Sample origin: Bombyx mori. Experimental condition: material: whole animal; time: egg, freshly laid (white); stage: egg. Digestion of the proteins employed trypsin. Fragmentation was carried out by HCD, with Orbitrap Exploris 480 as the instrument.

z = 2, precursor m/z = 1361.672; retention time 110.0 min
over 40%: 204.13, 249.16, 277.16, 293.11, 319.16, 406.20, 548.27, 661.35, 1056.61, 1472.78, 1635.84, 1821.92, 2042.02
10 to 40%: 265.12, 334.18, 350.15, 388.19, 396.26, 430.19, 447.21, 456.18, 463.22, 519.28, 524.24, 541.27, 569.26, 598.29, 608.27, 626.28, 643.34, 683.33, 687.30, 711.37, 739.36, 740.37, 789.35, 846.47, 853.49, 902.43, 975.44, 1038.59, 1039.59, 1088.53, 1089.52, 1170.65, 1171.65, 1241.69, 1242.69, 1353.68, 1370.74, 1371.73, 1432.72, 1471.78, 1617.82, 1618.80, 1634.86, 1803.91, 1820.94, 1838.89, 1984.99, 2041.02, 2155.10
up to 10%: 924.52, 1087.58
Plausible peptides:
1) LYEYLGYWYTEANPLK(+58.01)LTQNGK (0.70)
Observed mass: 2721.329 Da
Peak identities: 204.13: y2; 249.16: a2; 265.12: internal YT; 277.16: b2; 293.11: internal YE; 334.18: internal YLG; 350.15: internal YW; 388.19: b3-18; 406.20: b3; 456.18: internal YEY; 463.22: internal EYLG; 541.27: a4; 569.26: b4; 643.34: y6-17; 846.47: y7; 902.43: b7; 1038.59: y9-18; 1039.59: y9-17; 1056.61: y9; 1088.53: b17^2+; 1170.65: y10; 1171.65: y10 isotope; 1241.69: y11; 1242.69: y11 isotope; 1370.74: y12; 1371.73: y12 isotope; 1471.78: y13; 1472.78: y13 isotope; 1617.82: y14-17; 1634.86: y14; 1803.91: y15-17; 1820.94: y15; 2041.02: y17